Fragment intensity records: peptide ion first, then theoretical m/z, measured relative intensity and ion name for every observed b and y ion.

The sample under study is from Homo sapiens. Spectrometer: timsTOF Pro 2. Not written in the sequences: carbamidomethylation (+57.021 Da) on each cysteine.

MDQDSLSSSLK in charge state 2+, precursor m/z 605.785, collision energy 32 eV
m/z 247.0747, intensità 238 = b2
m/z 260.1969, intensità 123 = y2
m/z 347.2289, intensità 130 = y3
m/z 375.1333, intensità 173 = b3
m/z 434.2609, intensità 361 = y4
m/z 490.1602, intensità 135 = b4
m/z 521.2930, intensità 925 = y5
m/z 577.1923, intensità 124 = b5
m/z 634.3770, intensità 150 = y6
m/z 690.2763, intensità 45 = b6
m/z 721.4091, intensità 375 = y7
m/z 777.3083, intensità 108 = b7
m/z 836.4360, intensità 999 = y8
m/z 864.3404, intensità 43 = b8
m/z 964.4946, intensità 308 = y9
m/z 1079.5215, intensità 195 = y10

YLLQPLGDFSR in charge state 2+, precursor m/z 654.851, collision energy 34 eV
m/z 277.1547, intensità 132 = b2
m/z 390.2387, intensità 369 = b3
m/z 409.2194, intensità 155 = y3
m/z 518.2973, intensità 195 = b4
m/z 524.2463, intensità 158 = y4
m/z 581.2678, intensità 198 = y5
m/z 615.3501, intensità 125 = b5
m/z 694.3519, intensità 82 = y6
m/z 791.4046, intensità 999 = y7
m/z 919.4632, intensità 244 = y8
m/z 1032.5472, intensità 409 = y9
m/z 1145.6313, intensità 89 = y10

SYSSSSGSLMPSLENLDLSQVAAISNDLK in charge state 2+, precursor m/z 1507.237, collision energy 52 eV
m/z 489.2667, intensità 458 = y4
m/z 576.2988, intensità 999 = y5
m/z 689.3828, intensità 367 = y6
m/z 743.2842, intensità 467 = b8
m/z 760.4199, intensità 605 = y7
m/z 831.4570, intensità 614 = y8
m/z 856.3683, intensità 504 = b9
m/z 930.5255, intensità 477 = y9
m/z 987.4088, intensità 339 = b10
m/z 1145.6161, intensità 522 = y11
m/z 1284.5776, intensità 403 = b13
m/z 1413.6202, intensità 412 = b14

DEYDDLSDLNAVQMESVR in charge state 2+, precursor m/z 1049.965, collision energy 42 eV
m/z 245.0768, intensità 549 = b2
m/z 274.1874, intensità 245 = y2
m/z 361.2194, intensità 635 = y3
m/z 408.1401, intensità 397 = b3
m/z 490.2620, intensità 443 = y4
m/z 523.1671, intensità 357 = b4
m/z 621.3025, intensità 999 = y5
m/z 638.1940, intensità 423 = b5
m/z 749.3610, intensità 979 = y6
m/z 751.2781, intensità 457 = b6
m/z 838.3101, intensità 516 = b7
m/z 848.4294, intensità 661 = y7
m/z 919.4666, intensità 622 = y8
m/z 953.3370, intensità 146 = b8
m/z 1033.5095, intensità 800 = y9
m/z 1066.4211, intensità 463 = b9
m/z 1146.5936, intensità 569 = y10
m/z 1180.4641, intensità 225 = b10
m/z 1251.5012, intensità 569 = b11
m/z 1261.6205, intensità 370 = y11
m/z 1348.6526, intensità 298 = y12
m/z 1350.5696, intensità 681 = b12
m/z 1461.7366, intensità 304 = y13
m/z 1478.6282, intensità 404 = b13
m/z 1609.6687, intensità 324 = b14